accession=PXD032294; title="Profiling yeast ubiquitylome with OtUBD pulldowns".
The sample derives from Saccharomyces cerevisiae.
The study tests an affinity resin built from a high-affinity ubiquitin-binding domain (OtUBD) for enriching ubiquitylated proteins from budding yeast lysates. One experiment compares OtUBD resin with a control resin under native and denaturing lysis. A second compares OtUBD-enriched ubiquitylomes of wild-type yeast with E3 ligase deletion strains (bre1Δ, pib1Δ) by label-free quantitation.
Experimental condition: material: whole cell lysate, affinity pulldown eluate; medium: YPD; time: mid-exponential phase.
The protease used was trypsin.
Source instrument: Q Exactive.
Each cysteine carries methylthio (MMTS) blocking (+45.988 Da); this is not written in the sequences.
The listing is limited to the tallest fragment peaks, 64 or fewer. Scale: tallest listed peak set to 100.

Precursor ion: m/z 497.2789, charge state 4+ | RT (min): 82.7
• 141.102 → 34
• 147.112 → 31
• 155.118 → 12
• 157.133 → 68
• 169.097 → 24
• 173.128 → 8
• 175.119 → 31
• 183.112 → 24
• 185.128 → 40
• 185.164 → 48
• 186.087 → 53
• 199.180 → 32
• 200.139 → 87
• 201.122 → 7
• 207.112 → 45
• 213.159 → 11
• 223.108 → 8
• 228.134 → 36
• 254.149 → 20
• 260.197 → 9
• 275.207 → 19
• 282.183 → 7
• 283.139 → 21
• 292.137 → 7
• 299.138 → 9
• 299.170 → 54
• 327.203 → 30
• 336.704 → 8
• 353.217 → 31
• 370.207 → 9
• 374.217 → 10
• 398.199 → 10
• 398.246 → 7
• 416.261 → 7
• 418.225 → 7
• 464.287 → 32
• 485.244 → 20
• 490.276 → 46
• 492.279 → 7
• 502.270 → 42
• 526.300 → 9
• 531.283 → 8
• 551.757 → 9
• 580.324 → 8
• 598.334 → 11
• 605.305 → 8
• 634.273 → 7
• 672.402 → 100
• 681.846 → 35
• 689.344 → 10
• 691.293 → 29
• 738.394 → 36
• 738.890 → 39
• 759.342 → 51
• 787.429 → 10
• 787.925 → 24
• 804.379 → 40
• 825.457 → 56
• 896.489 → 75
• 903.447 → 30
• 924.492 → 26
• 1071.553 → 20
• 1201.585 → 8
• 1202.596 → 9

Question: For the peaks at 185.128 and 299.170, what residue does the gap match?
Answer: gap=114.042; residue=asparagine (N); residue mass=114.043

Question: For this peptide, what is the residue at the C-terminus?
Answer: It is lysine (K).

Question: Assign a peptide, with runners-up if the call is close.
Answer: LANLVIGPHFHDPSNVKK
Chance of being right: 0.99

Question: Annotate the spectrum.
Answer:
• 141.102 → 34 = unassigned
• 147.112 → 31 = y1
• 155.118 → 12 = unassigned
• 157.133 → 68 = a2
• 169.097 → 24 = unassigned
• 173.128 → 8 = unassigned
• 175.119 → 31 = unassigned
• 183.112 → 24 = unassigned
• 185.128 → 40 = b2
• 185.164 → 48 = unassigned
• 186.087 → 53 = unassigned
• 199.180 → 32 = unassigned
• 200.139 → 87 = unassigned
• 201.122 → 7 = unassigned
• 207.112 → 45 = unassigned
• 213.159 → 11 = unassigned
• 223.108 → 8 = unassigned
• 228.134 → 36 = unassigned
• 254.149 → 20 = unassigned
• 260.197 → 9 = unassigned
• 275.207 → 19 = y2
• 282.183 → 7 = unassigned
• 283.139 → 21 = unassigned
• 292.137 → 7 = unassigned
• 299.138 → 9 = unassigned
• 299.170 → 54 = b3
• 327.203 → 30 = internal NLV
• 336.704 → 8 = y6^2+
• 353.217 → 31 = unassigned
• 370.207 → 9 = unassigned
• 374.217 → 10 = unassigned
• 398.199 → 10 = internal PSNV
• 398.246 → 7 = unassigned
• 416.261 → 7 = unassigned
• 418.225 → 7 = unassigned
• 464.287 → 32 = unassigned
• 485.244 → 20 = unassigned
• 490.276 → 46 = unassigned
• 492.279 → 7 = unassigned
• 502.270 → 42 = unassigned
• 526.300 → 9 = internal PSNVK
• 531.283 → 8 = unassigned
• 551.757 → 9 = unassigned
• 580.324 → 8 = unassigned
• 598.334 → 11 = unassigned
• 605.305 → 8 = unassigned
• 634.273 → 7 = internal PHFHD
• 672.402 → 100 = y6
• 681.846 → 35 = y12^2+
• 689.344 → 10 = unassigned
• 691.293 → 29 = unassigned
• 738.394 → 36 = y13^2+
• 738.890 → 39 = y13^2+ 13C
• 759.342 → 51 = unassigned
• 787.429 → 10 = y7
• 787.925 → 24 = y14^2+
• 804.379 → 40 = unassigned
• 825.457 → 56 = unassigned
• 896.489 → 75 = unassigned
• 903.447 → 30 = unassigned
• 924.492 → 26 = y8
• 1071.553 → 20 = y9
• 1201.585 → 8 = unassigned
• 1202.596 → 9 = unassigned

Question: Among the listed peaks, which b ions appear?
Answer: b2 and b3.

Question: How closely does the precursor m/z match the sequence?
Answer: Computed m/z 497.2784, giving +0.9 ppm error.

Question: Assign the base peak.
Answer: The ion at m/z 672.402 is y6, corresponding to the last 6 residues (PSNVKK), charge 1+.